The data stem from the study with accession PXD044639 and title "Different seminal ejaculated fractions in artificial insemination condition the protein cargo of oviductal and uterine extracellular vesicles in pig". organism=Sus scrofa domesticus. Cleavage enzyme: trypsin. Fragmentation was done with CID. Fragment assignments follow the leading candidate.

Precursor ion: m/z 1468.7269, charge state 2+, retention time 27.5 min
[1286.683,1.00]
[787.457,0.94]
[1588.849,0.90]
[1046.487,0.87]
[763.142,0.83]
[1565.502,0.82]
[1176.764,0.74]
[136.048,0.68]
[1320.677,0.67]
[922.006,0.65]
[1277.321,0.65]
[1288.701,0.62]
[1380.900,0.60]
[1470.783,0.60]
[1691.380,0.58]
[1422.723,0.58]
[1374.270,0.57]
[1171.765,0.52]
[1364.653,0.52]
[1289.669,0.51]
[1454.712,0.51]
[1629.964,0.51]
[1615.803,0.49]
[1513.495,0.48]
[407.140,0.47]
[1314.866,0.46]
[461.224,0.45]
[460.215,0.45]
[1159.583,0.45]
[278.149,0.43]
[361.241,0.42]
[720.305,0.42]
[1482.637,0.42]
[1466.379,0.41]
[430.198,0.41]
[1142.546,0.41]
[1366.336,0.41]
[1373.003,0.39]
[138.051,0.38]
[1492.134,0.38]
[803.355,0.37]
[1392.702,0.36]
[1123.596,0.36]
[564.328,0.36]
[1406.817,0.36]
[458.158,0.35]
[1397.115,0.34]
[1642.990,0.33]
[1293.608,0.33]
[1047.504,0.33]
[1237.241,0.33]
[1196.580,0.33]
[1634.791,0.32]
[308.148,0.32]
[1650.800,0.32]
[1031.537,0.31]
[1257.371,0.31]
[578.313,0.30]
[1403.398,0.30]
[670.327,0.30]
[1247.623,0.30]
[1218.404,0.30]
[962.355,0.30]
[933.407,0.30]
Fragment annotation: 1286.683: y12, 787.457: y7, 1046.487: b10, 460.215: b5, 1159.583: b11, 361.241: y3, 720.305: b7, 1142.546: b11-NH3, 1650.800: b16, 933.407: b9
Likeliest peptide: SGMALMEVNLLSGFTVPSDSLPLSETLK
Confidence: high, 90%
Modified residues: none | Explained intensity: 18% | Measured neutral mass: 2935.439 Da | Order not shown by the fragments: S1-L5, M6-E7, V8-N9, S12-V16, P17-L21, P22-E25, T26-K28